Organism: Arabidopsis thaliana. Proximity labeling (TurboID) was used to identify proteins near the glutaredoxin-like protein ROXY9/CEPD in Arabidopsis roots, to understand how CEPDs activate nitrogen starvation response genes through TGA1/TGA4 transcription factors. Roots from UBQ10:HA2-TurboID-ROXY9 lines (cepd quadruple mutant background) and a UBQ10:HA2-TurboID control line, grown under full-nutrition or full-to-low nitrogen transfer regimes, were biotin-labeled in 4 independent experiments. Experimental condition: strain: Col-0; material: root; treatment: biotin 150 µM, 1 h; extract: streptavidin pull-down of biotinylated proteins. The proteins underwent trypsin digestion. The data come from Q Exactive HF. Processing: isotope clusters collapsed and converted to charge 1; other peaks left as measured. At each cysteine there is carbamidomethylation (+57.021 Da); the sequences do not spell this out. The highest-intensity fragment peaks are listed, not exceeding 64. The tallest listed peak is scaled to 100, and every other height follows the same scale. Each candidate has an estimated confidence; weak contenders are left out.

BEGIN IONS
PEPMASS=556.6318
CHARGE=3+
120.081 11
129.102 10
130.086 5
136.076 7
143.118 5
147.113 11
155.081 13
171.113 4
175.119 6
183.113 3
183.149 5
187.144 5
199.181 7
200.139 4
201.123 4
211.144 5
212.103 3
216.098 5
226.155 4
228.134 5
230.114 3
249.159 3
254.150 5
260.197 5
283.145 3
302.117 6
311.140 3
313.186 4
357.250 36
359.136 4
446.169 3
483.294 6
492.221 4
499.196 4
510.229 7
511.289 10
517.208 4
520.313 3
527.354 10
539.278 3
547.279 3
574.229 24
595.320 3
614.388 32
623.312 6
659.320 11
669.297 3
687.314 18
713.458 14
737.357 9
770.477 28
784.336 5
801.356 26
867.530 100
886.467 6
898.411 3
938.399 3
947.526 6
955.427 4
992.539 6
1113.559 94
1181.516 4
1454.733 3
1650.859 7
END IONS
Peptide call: PGM(ox)GSAGLNPGVSGLPLK, probability 98%
Calculated mass: 1666.8712 Da; Intensity explained: 69%; Bond coverage: 15 of 17; Measured neutral mass: 1666.874 Da; Order not fixed by the main ion series: P1-G2, G14-L15
Annotation: 129.102 y1-H2O, 130.086 y1-NH3, 143.118 internal GL-CO, 147.113 y1, 155.081 b2, 171.113 internal GL, 183.149 internal LP-CO, 200.139 internal LN-CO, 211.144 internal LP, 212.103 internal NP, 216.098 internal GSA, 228.134 internal LN, 254.150 internal PGV, 260.197 y2, 302.117 b3, 357.250 y3, 359.136 b4, 446.169 b5, 499.196 b6-H2O, 510.229 b7-CH4SO, 511.289 internal PGVSGL, 517.208 b6, 527.354 y5, 574.229 b7, 614.388 y6, 623.312 b8-CH4SO, 659.320 a8, 669.297 b8-H2O, 687.314 b8, 713.458 y7, 737.357 b9-CH4SO, 770.477 y8, 784.336 b9-NH3, 801.356 b9, 867.530 y9, 898.411 b10, 938.399 b11-NH3, 955.427 b11, 1181.516 b14-NH3